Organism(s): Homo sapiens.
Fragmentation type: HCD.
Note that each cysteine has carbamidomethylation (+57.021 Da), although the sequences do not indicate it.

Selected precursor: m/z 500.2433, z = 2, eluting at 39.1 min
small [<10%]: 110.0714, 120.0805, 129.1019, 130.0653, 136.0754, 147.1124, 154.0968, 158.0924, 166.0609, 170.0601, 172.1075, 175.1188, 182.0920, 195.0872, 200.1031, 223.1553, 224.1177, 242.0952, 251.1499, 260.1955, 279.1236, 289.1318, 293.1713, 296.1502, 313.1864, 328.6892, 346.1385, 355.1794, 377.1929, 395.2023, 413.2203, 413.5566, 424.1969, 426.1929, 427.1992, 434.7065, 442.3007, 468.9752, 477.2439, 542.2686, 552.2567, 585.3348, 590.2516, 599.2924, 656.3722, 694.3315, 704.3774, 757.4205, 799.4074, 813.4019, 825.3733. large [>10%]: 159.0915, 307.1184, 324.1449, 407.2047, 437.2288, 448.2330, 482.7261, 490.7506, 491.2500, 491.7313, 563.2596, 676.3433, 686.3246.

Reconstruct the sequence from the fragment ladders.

Given a precursor m/z of 500.2433 and a charge of 2+, the neutral mass equals 998.472 Da.

The y ions, taken from the C-terminus, build up from water plus a proton (19.018):
y1 175.1188: +156.1010 = R
y3 377.1929: +202.0741 = maybe A + M, or D + S; order not shown
y4 448.2330: +71.0401 = A
y5 563.2596: +115.0266 = D
y6 676.3433: +113.0837 = L/I
y7 813.4019: +137.0586 = H
Subtract the last y ion from the whole peptide (MH+): 186.08 = W

b ladder as read from the N-terminus, with a proton (1.007) as the base:
b2 324.1449: +323.1376 = maybe H + W; order not shown
b3 437.2288: +113.0839 = L/I
b4 552.2567: +115.0279 = D
b6 694.3315: +142.0748 = maybe A + A
b7 825.3733: +131.0418 = M
Step from the last b ion to MH+ less water: 156.10 = R

Joining the ladders at b 694.3315 and y 377.1929: 71.04 = A

The sequence assigned to this spectrum is WHLDAAMR, and its computed mass is 998.476 Da. The masses do not tell L from I, so that choice is not read from the ladders.

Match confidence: 0.99
Ion assignments:
  110.0714 H immonium
  158.0924 y(1)-NH3
  159.0915 W immonium
  175.1188 y(1)
  223.1553 internal-HL-CO
  251.1499 internal-HL
  289.1318 y(2)-NH3
  296.1502 a(2)
  324.1449 b(2)
  377.1929 y(3)
  407.2047 y(7)(2+)
  437.2288 b(3)
  448.2330 y(4)
  491.7313 precursor-NH3(2+)
  552.2567 b(4)
  563.2596 y(5)
  676.3433 y(6)
  694.3315 b(6)
  813.4019 y(7)
  825.3733 b(7)